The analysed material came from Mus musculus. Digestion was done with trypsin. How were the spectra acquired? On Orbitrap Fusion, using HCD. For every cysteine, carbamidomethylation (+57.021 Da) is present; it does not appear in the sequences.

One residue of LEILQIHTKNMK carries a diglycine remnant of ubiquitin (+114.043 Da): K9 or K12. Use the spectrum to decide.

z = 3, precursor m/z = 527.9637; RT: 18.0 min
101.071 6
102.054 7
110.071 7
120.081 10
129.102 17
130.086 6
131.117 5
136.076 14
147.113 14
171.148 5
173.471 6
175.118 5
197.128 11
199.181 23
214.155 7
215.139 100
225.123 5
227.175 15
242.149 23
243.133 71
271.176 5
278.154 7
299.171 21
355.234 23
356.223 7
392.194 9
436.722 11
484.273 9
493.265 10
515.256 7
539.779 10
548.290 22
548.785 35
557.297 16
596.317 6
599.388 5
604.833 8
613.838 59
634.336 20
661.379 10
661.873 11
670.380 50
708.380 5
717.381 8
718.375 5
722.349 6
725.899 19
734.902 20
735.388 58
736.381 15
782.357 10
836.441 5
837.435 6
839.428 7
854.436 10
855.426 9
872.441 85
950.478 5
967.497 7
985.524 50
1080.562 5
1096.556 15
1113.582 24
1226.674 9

K9 carries the modification: LEILQIHTK[GG]NMK. K9 accounts for y1 at 147.113 and y2 at 278.154, which K12 cannot do.

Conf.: 99%
Peak annotations:
* 101.07 = immonium Q
* 102.05 = immonium E
* 110.07 = immonium H
* 129.10 = y1-H2O
* 130.09 = y1-NH3
* 147.11 = y1
* 199.18 = internal IL-CO
* 214.16 = internal LQ-CO
* 215.14 = a2
* 225.12 = b2-H2O
* 227.18 = internal IL
* 242.15 = internal LQ
* 243.13 = b2
* 278.15 = y2
* 355.23 = internal ILQ
* 356.22 = b3
* 392.19 = y3
* 436.72 = y6++
* 484.27 = internal EILQ
* 493.27 = y7++
* 548.29 = y8-H2O++
* 548.79 = y8-NH3++
* 557.30 = y8++
* 604.83 = y9-H2O++
* 613.84 = y9++
* 634.34 = y4
* 661.38 = y10-H2O++
* 661.87 = y10-NH3++
* 670.38 = y10++
* 717.38 = y5-H2O
* 725.90 = y11-H2O++
* 734.90 = y11++
* 735.39 = y5
* 854.44 = y6-H2O
* 855.43 = y6-NH3
* 872.44 = y6
* 985.52 = y7
* 1096.56 = y8-NH3
* 1113.58 = y8
* 1226.67 = y9